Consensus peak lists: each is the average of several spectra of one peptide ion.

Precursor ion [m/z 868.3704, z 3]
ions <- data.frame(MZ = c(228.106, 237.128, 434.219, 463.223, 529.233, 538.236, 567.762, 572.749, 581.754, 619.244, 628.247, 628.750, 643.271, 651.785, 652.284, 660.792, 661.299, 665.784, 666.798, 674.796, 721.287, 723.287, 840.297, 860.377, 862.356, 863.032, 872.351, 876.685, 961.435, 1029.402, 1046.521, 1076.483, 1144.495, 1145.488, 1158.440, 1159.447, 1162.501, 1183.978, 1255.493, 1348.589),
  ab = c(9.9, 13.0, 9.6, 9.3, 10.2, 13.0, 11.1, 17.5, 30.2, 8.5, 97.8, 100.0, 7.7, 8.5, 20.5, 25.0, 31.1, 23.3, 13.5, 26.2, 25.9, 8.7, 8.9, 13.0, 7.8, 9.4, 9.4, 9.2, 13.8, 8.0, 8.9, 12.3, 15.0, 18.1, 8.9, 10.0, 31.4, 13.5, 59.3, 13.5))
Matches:
- VHPESFYTNSWPEC[Carbamidomethyl]FC[Carbamidomethyl]QTDAK | 0.99
Mods: carbamidomethylation on C14 and carbamidomethylation on C16
Explained intensity: 77%
Bond coverage: 10 of 20
Fragment assignments:
  237.128 b2
  434.219 y4
  463.223 b4
  529.233 b9-H2O++
  538.236 b9++
  572.749 b10-H2O++
  581.754 b10++
  619.244 y10-H2O++
  628.247 y10++
  628.750 y10++ M+1
  665.784 b11-H2O++
  674.796 b11++
  721.287 y11++
  860.377 b7
  862.356 prec-H2O+++
  872.351 y14++
  961.435 b8
  1029.402 y8
  1144.495 b10-H2O
  1145.488 b10-NH3
  1158.440 y9
  1159.447 y9 M+1
  1162.501 b10
  1183.978 y19++
  1255.493 y10
  1348.589 b11

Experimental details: The sample originates from Zea mays. The technique used to fragment the peptides was CID.